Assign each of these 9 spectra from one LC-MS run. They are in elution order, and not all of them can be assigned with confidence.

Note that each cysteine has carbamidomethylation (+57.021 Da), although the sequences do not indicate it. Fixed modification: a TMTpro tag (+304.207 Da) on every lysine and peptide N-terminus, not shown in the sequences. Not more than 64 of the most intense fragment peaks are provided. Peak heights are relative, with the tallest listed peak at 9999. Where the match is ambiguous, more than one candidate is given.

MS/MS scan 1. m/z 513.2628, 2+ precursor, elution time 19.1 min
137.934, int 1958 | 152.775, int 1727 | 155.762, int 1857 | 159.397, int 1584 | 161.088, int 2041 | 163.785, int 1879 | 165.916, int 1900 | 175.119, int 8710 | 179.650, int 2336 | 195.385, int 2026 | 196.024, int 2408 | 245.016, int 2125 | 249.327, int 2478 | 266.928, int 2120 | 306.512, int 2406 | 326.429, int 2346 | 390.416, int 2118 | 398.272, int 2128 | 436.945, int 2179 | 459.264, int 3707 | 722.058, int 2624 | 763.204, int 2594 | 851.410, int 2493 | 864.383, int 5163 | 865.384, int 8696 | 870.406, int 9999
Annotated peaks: -
Proposed peptide: no peptide assigned

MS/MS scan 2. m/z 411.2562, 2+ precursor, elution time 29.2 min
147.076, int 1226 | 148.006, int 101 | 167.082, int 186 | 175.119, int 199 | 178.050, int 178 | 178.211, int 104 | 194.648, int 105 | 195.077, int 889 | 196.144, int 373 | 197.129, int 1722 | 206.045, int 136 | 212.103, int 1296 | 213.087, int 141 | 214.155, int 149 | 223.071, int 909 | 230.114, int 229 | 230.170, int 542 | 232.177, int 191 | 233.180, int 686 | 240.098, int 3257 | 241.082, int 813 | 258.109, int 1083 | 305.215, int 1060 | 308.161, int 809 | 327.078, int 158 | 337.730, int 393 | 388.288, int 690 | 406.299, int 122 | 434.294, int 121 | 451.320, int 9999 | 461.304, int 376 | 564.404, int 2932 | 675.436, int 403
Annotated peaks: -
Proposed peptide: unknown

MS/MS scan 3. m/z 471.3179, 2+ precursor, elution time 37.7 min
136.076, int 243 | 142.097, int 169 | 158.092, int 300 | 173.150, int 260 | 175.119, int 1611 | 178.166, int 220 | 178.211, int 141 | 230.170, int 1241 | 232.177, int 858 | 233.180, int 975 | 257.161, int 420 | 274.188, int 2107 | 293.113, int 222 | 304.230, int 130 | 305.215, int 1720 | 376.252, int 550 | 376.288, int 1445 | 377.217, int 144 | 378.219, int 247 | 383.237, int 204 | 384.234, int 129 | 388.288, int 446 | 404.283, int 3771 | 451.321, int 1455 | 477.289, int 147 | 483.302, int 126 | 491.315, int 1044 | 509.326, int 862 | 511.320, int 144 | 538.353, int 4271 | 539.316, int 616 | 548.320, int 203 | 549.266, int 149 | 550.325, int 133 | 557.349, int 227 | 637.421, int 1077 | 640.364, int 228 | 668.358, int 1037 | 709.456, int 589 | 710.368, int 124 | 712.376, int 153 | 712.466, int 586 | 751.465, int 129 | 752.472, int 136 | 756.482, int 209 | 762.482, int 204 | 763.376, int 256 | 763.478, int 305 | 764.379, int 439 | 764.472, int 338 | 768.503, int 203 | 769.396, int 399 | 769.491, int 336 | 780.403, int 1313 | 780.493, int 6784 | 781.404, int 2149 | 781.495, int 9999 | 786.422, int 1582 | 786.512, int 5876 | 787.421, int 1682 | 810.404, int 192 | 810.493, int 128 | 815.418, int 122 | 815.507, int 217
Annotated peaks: -
Proposed peptide: no peptide assigned

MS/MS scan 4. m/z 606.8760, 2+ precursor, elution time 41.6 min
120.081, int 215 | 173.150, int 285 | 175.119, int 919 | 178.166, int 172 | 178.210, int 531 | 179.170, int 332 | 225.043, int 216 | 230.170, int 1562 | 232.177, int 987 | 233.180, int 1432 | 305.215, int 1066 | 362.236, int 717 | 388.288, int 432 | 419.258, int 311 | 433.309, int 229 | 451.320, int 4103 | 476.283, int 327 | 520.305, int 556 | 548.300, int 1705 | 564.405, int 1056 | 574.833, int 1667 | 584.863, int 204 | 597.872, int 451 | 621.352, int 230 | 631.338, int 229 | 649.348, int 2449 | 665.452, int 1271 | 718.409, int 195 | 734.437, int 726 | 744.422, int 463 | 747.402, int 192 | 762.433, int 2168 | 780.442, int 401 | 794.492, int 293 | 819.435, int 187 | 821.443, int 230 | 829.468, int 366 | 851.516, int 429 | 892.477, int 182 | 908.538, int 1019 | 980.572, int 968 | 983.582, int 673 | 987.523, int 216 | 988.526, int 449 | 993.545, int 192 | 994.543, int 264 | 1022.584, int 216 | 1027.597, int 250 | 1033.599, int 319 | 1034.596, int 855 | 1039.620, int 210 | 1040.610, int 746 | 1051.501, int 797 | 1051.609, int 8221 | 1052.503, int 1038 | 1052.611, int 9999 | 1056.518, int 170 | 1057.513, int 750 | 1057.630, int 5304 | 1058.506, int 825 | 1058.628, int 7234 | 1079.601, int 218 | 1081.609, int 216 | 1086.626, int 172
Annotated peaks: -
Proposed peptide: no peptide assigned

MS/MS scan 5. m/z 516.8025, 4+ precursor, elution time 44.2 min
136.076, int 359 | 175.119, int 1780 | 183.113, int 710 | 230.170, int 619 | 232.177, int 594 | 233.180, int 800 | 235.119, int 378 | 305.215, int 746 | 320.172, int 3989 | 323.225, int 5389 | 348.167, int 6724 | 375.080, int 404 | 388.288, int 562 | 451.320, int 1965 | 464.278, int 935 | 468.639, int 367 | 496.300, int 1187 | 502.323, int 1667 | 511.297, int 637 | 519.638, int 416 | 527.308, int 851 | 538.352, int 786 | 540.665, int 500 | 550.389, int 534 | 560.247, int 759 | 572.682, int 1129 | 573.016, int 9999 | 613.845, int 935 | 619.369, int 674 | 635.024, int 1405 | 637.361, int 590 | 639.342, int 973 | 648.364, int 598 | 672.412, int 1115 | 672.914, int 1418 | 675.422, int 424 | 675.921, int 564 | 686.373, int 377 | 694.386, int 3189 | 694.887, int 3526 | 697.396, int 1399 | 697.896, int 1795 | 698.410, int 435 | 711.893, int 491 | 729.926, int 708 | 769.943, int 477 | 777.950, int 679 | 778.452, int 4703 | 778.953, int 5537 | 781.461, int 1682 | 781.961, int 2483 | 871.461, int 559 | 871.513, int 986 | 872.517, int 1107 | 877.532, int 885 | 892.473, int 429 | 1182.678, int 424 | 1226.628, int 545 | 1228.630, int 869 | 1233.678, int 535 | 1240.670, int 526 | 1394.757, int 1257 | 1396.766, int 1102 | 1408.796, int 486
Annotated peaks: -
Proposed peptide: no peptide assigned

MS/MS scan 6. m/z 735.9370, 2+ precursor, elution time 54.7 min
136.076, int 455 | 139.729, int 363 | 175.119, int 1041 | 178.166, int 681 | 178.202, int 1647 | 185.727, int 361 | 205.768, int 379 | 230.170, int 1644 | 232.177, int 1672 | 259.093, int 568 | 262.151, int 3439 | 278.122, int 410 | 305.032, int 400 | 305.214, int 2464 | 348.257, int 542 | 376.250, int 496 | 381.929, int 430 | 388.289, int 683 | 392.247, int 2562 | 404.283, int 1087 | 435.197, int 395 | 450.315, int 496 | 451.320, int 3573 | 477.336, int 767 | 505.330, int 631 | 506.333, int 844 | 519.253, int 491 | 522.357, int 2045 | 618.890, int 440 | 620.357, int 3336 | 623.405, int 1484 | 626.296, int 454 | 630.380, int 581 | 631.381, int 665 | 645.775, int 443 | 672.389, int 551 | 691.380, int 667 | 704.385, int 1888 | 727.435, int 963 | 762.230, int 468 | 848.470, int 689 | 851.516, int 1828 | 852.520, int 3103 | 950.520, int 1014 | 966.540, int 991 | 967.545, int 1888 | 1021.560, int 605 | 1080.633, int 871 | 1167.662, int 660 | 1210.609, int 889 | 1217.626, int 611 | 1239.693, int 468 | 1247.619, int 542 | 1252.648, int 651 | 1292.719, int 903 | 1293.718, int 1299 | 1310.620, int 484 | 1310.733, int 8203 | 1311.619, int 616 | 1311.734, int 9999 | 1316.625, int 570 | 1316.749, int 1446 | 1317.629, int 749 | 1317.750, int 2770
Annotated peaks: whole tag (305.214); b1 (392.247); y1 (451.320); a2 (477.336); b2 (505.330); y2 (522.357); b3 (620.357); y3 (623.405); b5 (848.470); y5 (851.516); y6 (966.540)
Proposed peptide: SLDIDTAK
Certainty: 80%

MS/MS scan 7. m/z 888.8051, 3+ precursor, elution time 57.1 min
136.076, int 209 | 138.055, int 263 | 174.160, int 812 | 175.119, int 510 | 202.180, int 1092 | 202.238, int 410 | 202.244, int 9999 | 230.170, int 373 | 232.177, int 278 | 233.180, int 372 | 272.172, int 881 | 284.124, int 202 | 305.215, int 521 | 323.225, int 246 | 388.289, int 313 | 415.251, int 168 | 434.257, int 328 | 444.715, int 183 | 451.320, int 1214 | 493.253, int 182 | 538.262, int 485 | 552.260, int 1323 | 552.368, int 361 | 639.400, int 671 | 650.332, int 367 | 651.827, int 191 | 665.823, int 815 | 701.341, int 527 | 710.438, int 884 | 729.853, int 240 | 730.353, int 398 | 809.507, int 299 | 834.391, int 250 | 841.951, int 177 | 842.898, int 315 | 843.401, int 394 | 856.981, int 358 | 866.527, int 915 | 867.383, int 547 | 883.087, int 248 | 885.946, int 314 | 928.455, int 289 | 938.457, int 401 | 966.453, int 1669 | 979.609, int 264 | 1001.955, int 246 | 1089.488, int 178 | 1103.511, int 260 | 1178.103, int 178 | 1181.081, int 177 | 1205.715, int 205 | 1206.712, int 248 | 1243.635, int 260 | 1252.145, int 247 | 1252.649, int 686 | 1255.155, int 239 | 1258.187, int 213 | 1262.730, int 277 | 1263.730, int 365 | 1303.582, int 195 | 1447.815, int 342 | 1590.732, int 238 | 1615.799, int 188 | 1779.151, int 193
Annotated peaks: -
Proposed peptide: no peptide assigned

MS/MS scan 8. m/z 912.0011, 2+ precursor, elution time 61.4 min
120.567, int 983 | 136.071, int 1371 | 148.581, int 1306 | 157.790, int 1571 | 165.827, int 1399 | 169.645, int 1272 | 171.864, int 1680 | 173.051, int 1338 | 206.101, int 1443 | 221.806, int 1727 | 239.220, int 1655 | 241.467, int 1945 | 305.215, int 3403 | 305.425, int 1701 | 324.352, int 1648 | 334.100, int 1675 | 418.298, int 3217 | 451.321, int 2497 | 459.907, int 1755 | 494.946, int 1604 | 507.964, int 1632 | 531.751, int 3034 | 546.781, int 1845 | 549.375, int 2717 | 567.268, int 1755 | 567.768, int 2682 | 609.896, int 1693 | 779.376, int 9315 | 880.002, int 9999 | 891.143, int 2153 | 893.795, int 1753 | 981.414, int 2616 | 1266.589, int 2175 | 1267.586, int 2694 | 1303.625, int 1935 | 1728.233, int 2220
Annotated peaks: -
Proposed peptide: not identified

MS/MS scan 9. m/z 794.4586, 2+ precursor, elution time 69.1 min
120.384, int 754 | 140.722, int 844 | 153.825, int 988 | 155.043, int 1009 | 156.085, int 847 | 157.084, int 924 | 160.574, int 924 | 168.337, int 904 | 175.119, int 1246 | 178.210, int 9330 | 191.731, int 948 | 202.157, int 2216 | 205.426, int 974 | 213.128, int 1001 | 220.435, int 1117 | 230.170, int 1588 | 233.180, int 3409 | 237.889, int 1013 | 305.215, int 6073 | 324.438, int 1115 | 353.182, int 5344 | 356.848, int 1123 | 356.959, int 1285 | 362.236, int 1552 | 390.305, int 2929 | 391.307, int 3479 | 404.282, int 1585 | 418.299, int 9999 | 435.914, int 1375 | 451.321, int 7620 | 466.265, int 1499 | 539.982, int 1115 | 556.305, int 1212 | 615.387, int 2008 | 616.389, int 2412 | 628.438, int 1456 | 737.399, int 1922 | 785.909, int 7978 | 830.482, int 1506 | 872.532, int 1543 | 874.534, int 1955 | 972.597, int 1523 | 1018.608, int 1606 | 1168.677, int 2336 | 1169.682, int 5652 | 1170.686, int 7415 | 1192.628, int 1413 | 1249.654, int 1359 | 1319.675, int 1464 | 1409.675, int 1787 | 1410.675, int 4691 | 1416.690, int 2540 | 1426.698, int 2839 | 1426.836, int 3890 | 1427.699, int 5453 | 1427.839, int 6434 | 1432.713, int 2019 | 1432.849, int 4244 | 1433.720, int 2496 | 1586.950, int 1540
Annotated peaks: -
Proposed peptide: unidentified

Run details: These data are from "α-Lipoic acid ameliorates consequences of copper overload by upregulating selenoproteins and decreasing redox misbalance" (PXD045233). Derived from Mus musculus. Experimental condition: strain: 3T3-L1; material: preadipocytes; method: TMTpro labelling, no fractionation. The proteins underwent trypsin digestion. Peptide fragmentation: HCD.